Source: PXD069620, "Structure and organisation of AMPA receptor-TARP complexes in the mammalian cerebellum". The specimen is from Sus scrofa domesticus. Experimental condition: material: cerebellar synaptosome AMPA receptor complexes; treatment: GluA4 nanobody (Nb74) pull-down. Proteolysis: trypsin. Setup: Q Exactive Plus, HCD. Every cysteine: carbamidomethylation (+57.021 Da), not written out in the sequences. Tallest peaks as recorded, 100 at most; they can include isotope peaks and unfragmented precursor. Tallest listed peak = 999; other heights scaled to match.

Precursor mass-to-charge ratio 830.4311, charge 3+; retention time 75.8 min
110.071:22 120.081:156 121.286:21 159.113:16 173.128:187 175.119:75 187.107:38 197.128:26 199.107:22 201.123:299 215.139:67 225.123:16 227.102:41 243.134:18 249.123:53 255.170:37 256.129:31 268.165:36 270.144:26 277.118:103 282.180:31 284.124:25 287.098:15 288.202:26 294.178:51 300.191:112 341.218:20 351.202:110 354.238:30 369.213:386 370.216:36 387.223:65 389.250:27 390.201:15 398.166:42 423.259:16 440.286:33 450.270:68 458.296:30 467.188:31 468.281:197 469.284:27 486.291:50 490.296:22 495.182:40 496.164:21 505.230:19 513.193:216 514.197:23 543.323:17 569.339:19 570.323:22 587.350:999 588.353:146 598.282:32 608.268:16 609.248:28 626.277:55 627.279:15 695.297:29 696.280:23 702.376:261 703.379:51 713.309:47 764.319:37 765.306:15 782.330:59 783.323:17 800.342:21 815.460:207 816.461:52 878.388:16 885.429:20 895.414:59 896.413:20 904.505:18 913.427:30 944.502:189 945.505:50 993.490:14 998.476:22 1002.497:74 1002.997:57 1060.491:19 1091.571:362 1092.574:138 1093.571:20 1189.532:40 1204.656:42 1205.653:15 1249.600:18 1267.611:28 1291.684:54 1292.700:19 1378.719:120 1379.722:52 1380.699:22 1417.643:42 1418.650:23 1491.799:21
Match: SLVSVPEGNDISSIFELDPTTLR (confidence 99%)
PTMs: none
Molecular formula: C109H177N27O39
Calculated mass: 2488.2697 Da
Matched intensity: 82%
Backbone bonds with an ion: 17 of 22
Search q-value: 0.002
Specificity: one end was not made by the enzyme
Residues whose order the peaks leave open: S1-L2, P6-D10
Fragment matches: 120.08 immonium F, 159.11 VS-CO internal, 173.13 a2, 175.12 y1, 187.11 VS internal, 197.13 VP internal, 199.11 PT internal, 201.12 b2, 215.14 TL internal, 225.12 EL-H2O internal, 227.10 PE internal, 243.13 EL internal, 249.12 FE-CO internal, 277.12 FE internal, 282.18 b3-H2O, 284.12 PEG internal, 287.10 GND internal, 288.20 y2, 294.18 y5^2, 300.19 b3, 369.21 b4-H2O, 370.22 b4-H2O isotope, 387.22 b4, 389.25 y3, 390.20 IFE internal, 398.17 PEGN internal, 458.30 a5, 468.28 b5-H2O, 469.28 b5-H2O isotope, 486.29 b5, 490.30 y4, 505.23 FELD internal, 513.19 PEGND internal, 514.20 PEGND internal isotope, 569.34 y5-H2O, 570.32 y5-NH3, 587.35 y5, 588.35 y5 isotope, 626.28 PEGNDI internal, 627.28 PEGNDI internal isotope, 702.38 y6, 703.38 y6 isotope, 815.46 y7, 816.46 y7 isotope, 944.50 y8, 945.51 y8 isotope, 993.49 y18-H2O^2, 998.48 b10, 1002.50 y18^2, 1003.00 y18^2 isotope, 1091.57 y9, 1092.57 y9 isotope, 1093.57 y9 2nd isotope, 1204.66 y10, 1205.65 y10 isotope, 1267.61 b13-H2O, 1291.68 y11, 1378.72 y12, 1379.72 y12 isotope, 1380.70 b14-H2O, 1491.80 y13